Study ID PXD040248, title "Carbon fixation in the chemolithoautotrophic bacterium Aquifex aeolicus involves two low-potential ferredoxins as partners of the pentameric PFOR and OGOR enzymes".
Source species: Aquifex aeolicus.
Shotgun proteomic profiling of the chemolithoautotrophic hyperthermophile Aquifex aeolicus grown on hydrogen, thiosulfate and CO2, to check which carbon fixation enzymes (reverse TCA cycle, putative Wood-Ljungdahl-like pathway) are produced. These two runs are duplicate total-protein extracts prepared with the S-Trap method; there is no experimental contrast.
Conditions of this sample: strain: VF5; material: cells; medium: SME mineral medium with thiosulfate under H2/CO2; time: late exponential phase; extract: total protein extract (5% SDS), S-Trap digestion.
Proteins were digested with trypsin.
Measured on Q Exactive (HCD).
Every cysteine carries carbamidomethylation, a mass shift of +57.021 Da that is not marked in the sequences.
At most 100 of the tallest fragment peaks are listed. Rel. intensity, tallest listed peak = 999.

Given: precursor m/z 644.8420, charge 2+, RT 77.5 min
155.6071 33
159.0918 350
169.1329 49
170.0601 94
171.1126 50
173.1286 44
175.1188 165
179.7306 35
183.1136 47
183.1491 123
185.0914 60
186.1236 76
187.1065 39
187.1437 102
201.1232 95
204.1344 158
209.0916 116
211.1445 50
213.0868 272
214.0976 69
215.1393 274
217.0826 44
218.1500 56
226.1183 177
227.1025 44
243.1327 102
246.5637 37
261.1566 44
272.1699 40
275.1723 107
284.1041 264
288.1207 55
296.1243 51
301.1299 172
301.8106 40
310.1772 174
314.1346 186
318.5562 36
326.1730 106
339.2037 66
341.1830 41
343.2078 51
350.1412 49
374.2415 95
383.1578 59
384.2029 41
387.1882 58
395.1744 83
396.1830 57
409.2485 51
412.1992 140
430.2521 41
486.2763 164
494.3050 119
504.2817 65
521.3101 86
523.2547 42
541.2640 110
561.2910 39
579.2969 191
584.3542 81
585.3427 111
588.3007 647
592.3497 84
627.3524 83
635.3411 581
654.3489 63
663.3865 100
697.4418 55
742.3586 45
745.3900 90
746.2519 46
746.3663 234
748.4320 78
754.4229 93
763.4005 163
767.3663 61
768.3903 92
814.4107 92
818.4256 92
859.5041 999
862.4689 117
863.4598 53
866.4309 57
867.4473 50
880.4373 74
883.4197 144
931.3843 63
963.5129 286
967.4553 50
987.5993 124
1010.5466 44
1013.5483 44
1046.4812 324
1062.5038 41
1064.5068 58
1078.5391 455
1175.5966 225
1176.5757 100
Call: IPDTVQPEVYK (99%)
Formula: C59H93N13O19 | Mass error: -1.3 ppm | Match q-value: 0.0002 | Species: Aquifex aeolicus | Peptide ends: one end was not made by the enzyme
Assignments:
y(2): 310.1772
y(3): 409.2485
y(5): 635.3411
y(6): 763.4005
y(7): 862.4689
y(8): 963.5129
y(9): 1078.5391
y(10): 1175.5966
y(10)(2+): 588.3007
b(2): 211.1445
b(3): 326.1730
b(6): 654.3489
b(8): 880.4373
y(6)-H2O: 745.3900
y(6)-NH3: 746.3663
y(10)-H2O(2+): 579.2969
a(2): 183.1491
PDT-H2O internal: 296.1243
PDT internal: 314.1346
PDTVQ internal: 541.2640